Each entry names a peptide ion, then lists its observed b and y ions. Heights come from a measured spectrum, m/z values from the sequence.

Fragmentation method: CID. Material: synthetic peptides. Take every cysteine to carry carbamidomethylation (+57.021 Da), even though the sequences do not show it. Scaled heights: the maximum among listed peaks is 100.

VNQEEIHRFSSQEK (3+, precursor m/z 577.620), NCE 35
214.119 7 b2
342.177 3 b3
441.227 12 y7^2
471.220 4 b4
491.246 2 y4
503.757 8 b8^2
509.757 17 y8^2
566.299 25 y9^2
600.262 1 b5
630.820 13 y10^2
695.341 44 y11^2
725.346 4 y6
728.352 3 b12^2
759.371 100 y12^2
792.874 15 b13^2
816.392 55 y13^2
850.405 2 b7

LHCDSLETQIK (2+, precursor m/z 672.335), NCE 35
251.150 36 b2
260.197 3 y2
388.255 3 y3
411.181 10 b3
478.711 3 b8^2
489.303 13 y4
526.208 7 b4
542.740 7 b9^2
599.282 7 b10^2
613.240 3 b5
615.793 56 y10^2
618.346 8 y5
726.324 7 b6
731.430 3 y6
818.462 10 y7
855.367 13 b7
933.489 18 y8
956.414 5 b8
1084.473 15 b9
1093.519 100 y9
1197.557 13 b10

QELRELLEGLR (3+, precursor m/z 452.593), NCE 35
175.119 7 y1
237.637 4 y4^2
258.108 3 b2
288.203 5 y2
294.179 18 y5^2
345.224 60 y3
350.721 1 y6^2
371.193 7 b3
385.214 8 b6^2
441.756 10 b7^2
474.267 100 y4
493.293 8 y8^2
506.277 8 b8^2
527.294 1 b4
549.835 41 y9^2
587.351 65 y5
591.330 1 b10^2
614.356 7 y10^2
656.336 1 b5
700.435 2 y6
769.420 3 b6
829.478 1 y7
882.504 1 b7

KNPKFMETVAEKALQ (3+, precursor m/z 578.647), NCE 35
243.145 6 b2
260.160 3 y2
294.671 1 y5^2
331.198 2 y3
340.198 2 b3
373.705 2 b6^2
379.724 2 y7^2
430.248 3 y8^2
438.226 6 b7^2
459.293 8 y4
468.293 3 b4
488.750 11 b8^2
494.769 2 y9^2
538.284 34 b9^2
560.289 6 y10^2
573.802 2 b10^2
588.335 20 y5
615.361 3 b5
633.824 4 y11^2
638.324 8 b11^2
659.372 87 y6
697.871 5 y12^2
702.371 6 b12^2
737.890 22 b13^2
746.402 56 b6
758.441 23 y7
794.432 100 b14^2
803.419 60 y14^2
859.488 13 y8
875.444 7 b7
976.492 3 b8
988.531 2 y9
1075.560 2 b9

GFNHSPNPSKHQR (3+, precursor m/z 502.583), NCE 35
175.119 6 y1
205.097 9 b2
220.622 23 y3^2
284.669 3 y4^2
303.178 20 y2
319.140 3 b3
376.712 94 y6^2
377.667 11 b7^2
426.193 9 b8^2
433.733 9 y7^2
440.236 100 y3
456.199 20 b4
469.709 17 b9^2
482.260 49 y8^2
525.776 80 y9^2
533.757 6 b10^2
543.231 29 b5
568.331 43 y4
594.305 57 y10^2
651.327 63 y11^2
655.363 14 y5
666.316 9 b12^2
752.416 34 y6
754.327 54 b7
938.411 17 b9
963.512 9 y8
1066.506 6 b10

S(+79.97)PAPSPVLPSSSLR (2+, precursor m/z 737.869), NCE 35
265.058 8 b2
336.096 21 b3
375.235 2 y3
433.148 1 b4
462.267 1 y4
478.282 19 y9^2
520.180 8 b5
521.798 1 y10^2
549.299 2 y5
570.325 100 y11^2
605.843 47 y12^2
617.233 2 b6
646.352 72 y6
654.370 2 y13^2
716.302 15 b7
759.436 35 y7
829.386 9 b8
858.504 3 y8
955.557 35 y9
1042.589 3 y10
1139.642 64 y11

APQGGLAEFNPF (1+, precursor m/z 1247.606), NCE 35
524.250 6 y4
595.320 6 b7
653.293 6 y5
724.330 17 y6
837.414 2 y7
871.431 28 b9
894.436 2 y8
951.457 7 y9
985.474 100 b10
1079.516 8 y10
1082.526 5 b11
1176.568 4 y11

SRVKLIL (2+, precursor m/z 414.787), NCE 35
132.102 3 y1
244.140 4 b2
245.186 11 y2
292.698 10 b5^2
293.220 3 y5^2
343.209 4 b3
349.240 100 b6^2
358.270 18 y3
371.271 4 y6^2
471.304 26 b4
486.365 1 y4
584.388 27 b5
585.433 11 y5
697.472 11 b6

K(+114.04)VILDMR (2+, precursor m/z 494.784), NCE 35
175.119 11 y1
306.159 100 y2
324.181 2 y5^2
342.214 20 b2
373.715 3 y6^2
407.728 2 b6^2
421.186 13 y3
455.298 22 b3
534.270 22 y4
568.382 8 b4
647.354 49 y5
683.409 60 b5
746.423 5 y6
814.449 5 b6

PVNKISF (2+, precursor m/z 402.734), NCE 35
166.086 18 y1
197.128 25 b2
253.118 24 y2
311.171 10 b3
320.195 7 b6^2
354.208 1 y6^2
366.202 3 y3
439.266 11 b4
494.297 5 y4
552.350 17 b5
608.340 100 y5
639.382 14 b6
707.409 20 y6

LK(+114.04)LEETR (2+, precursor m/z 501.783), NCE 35
175.119 2 y1
276.167 31 y2
356.229 22 b2
405.209 8 y3
445.241 32 y6^2
469.313 11 b3
534.252 21 y4
598.356 4 b4
647.336 100 y5
727.398 18 b5
828.446 1 b6
889.474 2 y6

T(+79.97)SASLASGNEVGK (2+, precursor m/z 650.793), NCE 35
204.134 16 y2
269.053 4 b2
303.203 14 y3
340.090 12 b3
427.122 6 b4
432.245 5 y4
481.251 2 y10^2
516.770 5 y11^2
540.207 14 b5
546.288 5 y5
560.286 2 y12^2
603.310 53 y6
611.244 11 b6
690.342 71 y7
698.276 6 b7
761.379 100 y8
869.340 2 b9
874.463 12 y9
961.495 37 y10
998.383 6 b10
1032.532 4 y11
1097.451 15 b11
1119.564 2 y12
1154.473 2 b12

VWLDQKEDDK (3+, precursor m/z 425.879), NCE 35
147.113 2 y1
262.140 15 y2
286.155 23 b2
381.685 33 y6^2
399.239 2 b3
439.199 5 y7^2
495.741 100 y8^2
506.209 2 y4
507.748 11 b8^2
514.266 15 b4
565.262 2 b9^2
588.780 26 y9^2